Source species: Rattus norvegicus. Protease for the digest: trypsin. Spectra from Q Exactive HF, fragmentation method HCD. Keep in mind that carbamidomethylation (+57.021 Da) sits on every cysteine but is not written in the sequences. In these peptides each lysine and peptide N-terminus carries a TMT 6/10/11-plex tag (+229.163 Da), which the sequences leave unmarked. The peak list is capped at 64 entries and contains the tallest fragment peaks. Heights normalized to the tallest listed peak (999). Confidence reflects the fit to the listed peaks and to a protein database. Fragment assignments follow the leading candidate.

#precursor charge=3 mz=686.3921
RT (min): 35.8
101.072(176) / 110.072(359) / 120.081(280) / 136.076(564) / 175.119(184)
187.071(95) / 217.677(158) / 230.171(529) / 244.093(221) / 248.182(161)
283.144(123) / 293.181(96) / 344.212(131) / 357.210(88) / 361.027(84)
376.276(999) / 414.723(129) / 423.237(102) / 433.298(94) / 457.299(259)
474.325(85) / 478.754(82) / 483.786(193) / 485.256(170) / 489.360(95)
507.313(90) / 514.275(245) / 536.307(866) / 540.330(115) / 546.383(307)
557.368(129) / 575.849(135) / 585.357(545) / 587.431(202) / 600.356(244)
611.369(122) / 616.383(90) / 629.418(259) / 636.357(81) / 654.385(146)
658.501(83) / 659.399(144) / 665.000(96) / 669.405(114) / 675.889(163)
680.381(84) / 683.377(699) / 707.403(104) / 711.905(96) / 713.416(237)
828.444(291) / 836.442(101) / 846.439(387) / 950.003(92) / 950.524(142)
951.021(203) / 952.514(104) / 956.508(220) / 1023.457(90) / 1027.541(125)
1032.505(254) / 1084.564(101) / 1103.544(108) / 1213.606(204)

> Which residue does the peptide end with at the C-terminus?
Lysine (K).

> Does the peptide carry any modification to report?
No, nothing to report.

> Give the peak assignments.
376.276 is y1; 507.313 is y2; 636.357 is y3; 707.403 is y4; 836.442 is y5; 483.786 is b4^2; 540.330 is b5^2; 575.849 is b6^2; 611.369 is b7^2; 675.889 is b8^2; 680.381 is parent-H2O^3; 136.076 is imm. Y; 230.171 is intact tag

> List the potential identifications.
SKYEIAAEAEMK (99%)

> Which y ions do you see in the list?
y1, y2, y3, y4 and y5.

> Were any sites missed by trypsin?
Cleavage was missed after K2, for a total of 1.

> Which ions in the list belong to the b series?
b4, b5, b6, b7 and b8.